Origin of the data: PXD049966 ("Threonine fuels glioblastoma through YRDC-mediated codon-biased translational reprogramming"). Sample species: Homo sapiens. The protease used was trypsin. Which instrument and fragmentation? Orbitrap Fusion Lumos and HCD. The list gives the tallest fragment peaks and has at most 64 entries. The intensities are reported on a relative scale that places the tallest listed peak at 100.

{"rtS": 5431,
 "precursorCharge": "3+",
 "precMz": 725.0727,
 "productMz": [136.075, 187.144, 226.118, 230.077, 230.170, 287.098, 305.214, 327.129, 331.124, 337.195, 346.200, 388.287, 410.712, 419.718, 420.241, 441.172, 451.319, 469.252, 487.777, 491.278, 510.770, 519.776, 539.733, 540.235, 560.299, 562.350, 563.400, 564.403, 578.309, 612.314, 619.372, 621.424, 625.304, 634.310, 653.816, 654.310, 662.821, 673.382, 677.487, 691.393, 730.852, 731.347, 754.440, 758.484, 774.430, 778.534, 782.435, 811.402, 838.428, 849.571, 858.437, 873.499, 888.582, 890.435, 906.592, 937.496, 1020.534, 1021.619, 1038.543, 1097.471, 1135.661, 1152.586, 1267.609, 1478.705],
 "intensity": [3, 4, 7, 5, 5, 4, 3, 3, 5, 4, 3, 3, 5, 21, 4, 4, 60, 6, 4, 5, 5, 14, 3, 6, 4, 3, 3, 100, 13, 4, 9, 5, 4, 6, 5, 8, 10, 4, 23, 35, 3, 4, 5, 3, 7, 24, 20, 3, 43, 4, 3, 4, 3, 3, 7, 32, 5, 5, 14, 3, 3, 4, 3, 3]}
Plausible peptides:
1. [+304.2071]-DASLM[+15.9949]VTNDGATILK[+304.2071], 99%
Modified residues: a TMTpro tag on the N-terminus, oxidation on M5 and a TMTpro tag on K15 | Molecular formula: C81[13C]14H163N19[15N]4O31S | Backbone bonds with an ion: 14 of 14 | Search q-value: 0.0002 | Species: Homo sapiens | Measured neutral mass: 2172.196 Da
Fragment ions: internal ND (230.077) | internal NDG (287.098) | whole tag (305.214) | internal TND (331.124) | b1 (420.241) | y1 (451.319) | b2 (491.278) | b3-18 (560.299) | y2 (564.403) | b3 (578.309) | b4-18 (673.382) | y3 (677.487) | b4 (691.393) | b5-64 (774.430) | y4 (778.534) | b5 (838.428) | y5 (849.571) | b6-64 (873.499) | y6-18 (888.582) | y6 (906.592) | b6 (937.496) | b7-18 (1020.534) | y7 (1021.619) | b7 (1038.543) | y8 (1135.661) | b8 (1152.586) | b9 (1267.609) | b12-18 (1478.705)